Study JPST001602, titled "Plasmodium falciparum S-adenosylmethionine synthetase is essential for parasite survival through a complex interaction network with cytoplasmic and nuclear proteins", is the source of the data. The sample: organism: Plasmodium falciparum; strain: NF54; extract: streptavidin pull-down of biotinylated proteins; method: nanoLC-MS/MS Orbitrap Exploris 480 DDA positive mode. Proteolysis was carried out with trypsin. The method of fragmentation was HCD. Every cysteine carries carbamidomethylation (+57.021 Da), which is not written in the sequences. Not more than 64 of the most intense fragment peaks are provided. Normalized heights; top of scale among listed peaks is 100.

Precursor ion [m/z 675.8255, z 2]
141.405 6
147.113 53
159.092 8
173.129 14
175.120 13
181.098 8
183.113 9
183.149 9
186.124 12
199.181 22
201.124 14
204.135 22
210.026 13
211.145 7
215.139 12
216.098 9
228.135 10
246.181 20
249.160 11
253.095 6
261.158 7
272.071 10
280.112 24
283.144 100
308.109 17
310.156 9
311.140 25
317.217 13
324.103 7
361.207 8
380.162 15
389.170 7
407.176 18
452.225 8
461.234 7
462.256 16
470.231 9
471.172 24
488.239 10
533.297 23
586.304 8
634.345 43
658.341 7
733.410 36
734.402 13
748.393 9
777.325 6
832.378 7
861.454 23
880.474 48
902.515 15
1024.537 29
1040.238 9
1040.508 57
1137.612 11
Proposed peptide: FYCFVTATDVK
Confidence: 99%
PTMs: only the fixed ones; Elemental formula: C63H91N13O18S; Calculated monoisotopic mass: 1349.6326 Da; Bonds covered: 9 of 10; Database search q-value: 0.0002
Peak annotations:
141.405 6 unknown
147.113 53 y1
159.092 8 unknown
173.129 14 internal VT-CO
175.120 13 unknown
181.098 8 unknown
183.113 9 internal VT-H2O
183.149 9 unknown
186.124 12 unknown
199.181 22 unknown
201.124 14 internal VT
204.135 22 unknown
210.026 13 unknown
211.145 7 unknown
215.139 12 unknown
216.098 9 unknown
228.135 10 unknown
246.181 20 y2
249.160 11 unknown
253.095 6 unknown
261.158 7 unknown
272.071 10 unknown
280.112 24 internal CF-CO
283.144 100 a2
308.109 17 internal CF
310.156 9 unknown
311.140 25 b2
317.217 13 unknown
324.103 7 internal YC
361.207 8 y3
380.162 15 unknown
389.170 7 internal TATD
407.176 18 internal CFV
452.225 8 unknown
461.234 7 unknown
462.256 16 y4
470.231 9 unknown
471.172 24 b3
488.239 10 unknown
533.297 23 y5
586.304 8 unknown
634.345 43 y6
658.341 7 unknown
733.410 36 y7
734.402 13 unknown
748.393 9 unknown
777.325 6 unknown
832.378 7 unknown
861.454 23 unknown
880.474 48 y8
902.515 15 unknown
1024.537 29 unknown
1040.238 9 unknown
1040.508 57 y9
1137.612 11 unknown